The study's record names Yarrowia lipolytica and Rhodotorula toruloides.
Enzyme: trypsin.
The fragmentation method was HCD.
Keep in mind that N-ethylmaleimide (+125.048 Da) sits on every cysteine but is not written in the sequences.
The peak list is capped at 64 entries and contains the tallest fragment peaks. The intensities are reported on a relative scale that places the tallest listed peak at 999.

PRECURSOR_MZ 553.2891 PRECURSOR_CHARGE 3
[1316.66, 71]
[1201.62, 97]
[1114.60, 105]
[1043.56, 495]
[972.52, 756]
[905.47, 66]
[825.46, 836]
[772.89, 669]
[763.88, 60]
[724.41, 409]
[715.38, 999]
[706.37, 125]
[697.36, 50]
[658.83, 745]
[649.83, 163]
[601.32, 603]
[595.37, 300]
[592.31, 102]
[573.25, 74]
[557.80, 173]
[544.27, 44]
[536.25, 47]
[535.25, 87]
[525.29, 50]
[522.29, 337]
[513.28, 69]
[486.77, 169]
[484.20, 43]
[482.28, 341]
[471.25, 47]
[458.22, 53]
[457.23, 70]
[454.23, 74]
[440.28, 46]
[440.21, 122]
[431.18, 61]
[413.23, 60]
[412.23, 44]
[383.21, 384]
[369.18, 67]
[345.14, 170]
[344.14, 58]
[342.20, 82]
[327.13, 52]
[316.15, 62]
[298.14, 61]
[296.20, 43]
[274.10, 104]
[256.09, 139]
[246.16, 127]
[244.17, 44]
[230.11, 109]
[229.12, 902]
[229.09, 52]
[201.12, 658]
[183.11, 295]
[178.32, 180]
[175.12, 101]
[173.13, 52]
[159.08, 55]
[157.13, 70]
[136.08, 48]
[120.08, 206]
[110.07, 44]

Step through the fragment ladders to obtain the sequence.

The precursor at m/z 553.2891 with charge 3+ has a neutral mass of 1656.845 Da.

Reading from the C-terminal end, the y series starts at water plus a proton (19.018):
y1 175.12: +156.10 = R
y2 246.16: +71.04 = A
y3 383.21: +137.05 = H
y4 482.28: +99.07 = V
y5 595.37: +113.09 = L/I
y6 724.41: +129.04 = E
y7 825.46: +101.05 = T
y8 972.52: +147.06 = F
y9 1043.56: +71.04 = A
y10 1114.60: +71.04 = A
y11 1201.62: +87.02 = S
y12 1316.66: +115.04 = D
Going from the last y ion to the whole peptide (MH+): 341.19 = residues left unassigned

b ions read from the N-terminal end; the starting point is a proton (1.007):
b2 229.12: +228.11 = a gap (could be D + L/I, or E + V, or M + P, in either order)
b3 342.20: +113.08 = L/I
b4 457.23: +115.03 = D

Putting the steps together: <gap 228.11>LDSAAFTELVHAR. This is not a full sequence. L = Leu or Ile.

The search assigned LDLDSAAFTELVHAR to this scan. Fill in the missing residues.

228.11 = LD (calculated 228.111)
Total: 1656.847 Da calculated, 1656.845 Da from the precursor.

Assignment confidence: 0.99
Fragment matches:
  715.38 y13(2+)
  229.12 b2
  825.46 y7
  972.52 y8
  658.83 y12(2+)
  772.89 y14(2+)
  201.12 a2
  601.32 y11(2+)
  1043.56 y9
  724.41 y6
  383.21 y3
  482.28 y4
  522.29 y9(2+)
  595.37 y5
  120.08 immonium F
  557.80 y10(2+)
  345.14 int(DSAA)
  486.77 y8(2+)
  649.83 y12-H2O(2+)
  256.09 int(DSA-H2O)
  246.16 y2
  706.37 y13-H2O(2+)
  230.11 int(SAA)
  1114.60 y10
  274.10 int(DSA)
  592.31 y11-H2O(2+)
  175.12 y1
  1201.62 y11
  342.20 b3
  1316.66 y12
  457.23 b4
  513.28 y9-H2O(2+)
  316.15 int(LDS)
  298.14 int(LDS-H2O)
  431.18 int(DLDS)
  413.23 y7(2+)
  763.88 y14-H2O(2+)
  344.14 int(DLD)
  159.08 int(SA)
  110.07 immonium H